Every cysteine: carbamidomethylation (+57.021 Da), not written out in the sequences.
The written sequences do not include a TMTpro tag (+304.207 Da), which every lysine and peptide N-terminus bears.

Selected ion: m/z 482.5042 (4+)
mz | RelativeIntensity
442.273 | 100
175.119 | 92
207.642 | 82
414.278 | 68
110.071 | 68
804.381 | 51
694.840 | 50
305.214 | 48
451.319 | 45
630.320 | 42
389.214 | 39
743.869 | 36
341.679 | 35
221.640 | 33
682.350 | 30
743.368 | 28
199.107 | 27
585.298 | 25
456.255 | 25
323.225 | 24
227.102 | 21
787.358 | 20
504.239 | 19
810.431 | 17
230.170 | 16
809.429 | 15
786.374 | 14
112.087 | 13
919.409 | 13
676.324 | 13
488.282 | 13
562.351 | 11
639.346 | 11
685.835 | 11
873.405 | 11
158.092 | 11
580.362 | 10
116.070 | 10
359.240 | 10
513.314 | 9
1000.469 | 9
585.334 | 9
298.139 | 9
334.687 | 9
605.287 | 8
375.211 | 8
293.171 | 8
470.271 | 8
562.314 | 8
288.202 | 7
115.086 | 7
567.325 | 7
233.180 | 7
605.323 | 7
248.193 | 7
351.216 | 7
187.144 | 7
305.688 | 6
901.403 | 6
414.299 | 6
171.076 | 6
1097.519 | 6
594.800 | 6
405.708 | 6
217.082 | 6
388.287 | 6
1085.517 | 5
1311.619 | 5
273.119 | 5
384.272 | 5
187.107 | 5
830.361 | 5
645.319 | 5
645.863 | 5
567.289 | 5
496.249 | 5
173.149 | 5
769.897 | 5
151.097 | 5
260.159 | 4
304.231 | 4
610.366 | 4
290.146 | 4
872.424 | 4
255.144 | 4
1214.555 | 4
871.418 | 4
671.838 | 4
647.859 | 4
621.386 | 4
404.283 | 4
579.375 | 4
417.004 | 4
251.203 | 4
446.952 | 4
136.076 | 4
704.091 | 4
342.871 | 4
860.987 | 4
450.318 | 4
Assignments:
ion	m/z
b1+	442.273
y1+	175.119
a1+	414.278
H immonium	110.071
y7+	804.381
y12++	694.840
cleaved tag	305.214
y11++	630.320
y3+	389.214
y13++ 13C	743.869
b1++	221.640
int PEALRD	682.350
y13++	743.368
int PE-CO	199.107
int ALRD	456.255
int PE	227.102
y7-NH3+	787.358
y4+	504.239
b12-H2O++	810.431
y7-H2O+	786.374
R-NH3 immonium	112.087
y8+	919.409
y6+	676.324
y12-H2O++	685.835
y1-NH3+	158.092
int PEA	298.139
b3++	334.687
y5+	605.287
b7+++	375.211
int EALR	470.271
b7++	562.314
int PEALR	567.325
y8-H2O+	901.403
y10++	594.800
int TD	217.082
y2-NH3+	273.119
b11++	769.897
y2+	290.146
Peptide call: HPEALRDQATDVDR 99%
PTMs: only the fixed ones | Elemental formula: C74[13C]7H132N24[15N]2O28 | Calculated monoisotopic mass: 1925.9880 Da | Error: -0.2 ppm | Share of listed intensity explained: 63% | Source protein: Sushi, nidogen and EGF-like domain-containing protein 1 (SNED1, Q8TER0) | Residues: 1044-1057 | Stretches of unproven order: L5-R6

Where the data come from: Sample: Homo sapiens. Protease used: trypsin. The peptide ions were fragmented by HCD; the mass spectrometer was Orbitrap Exploris 480.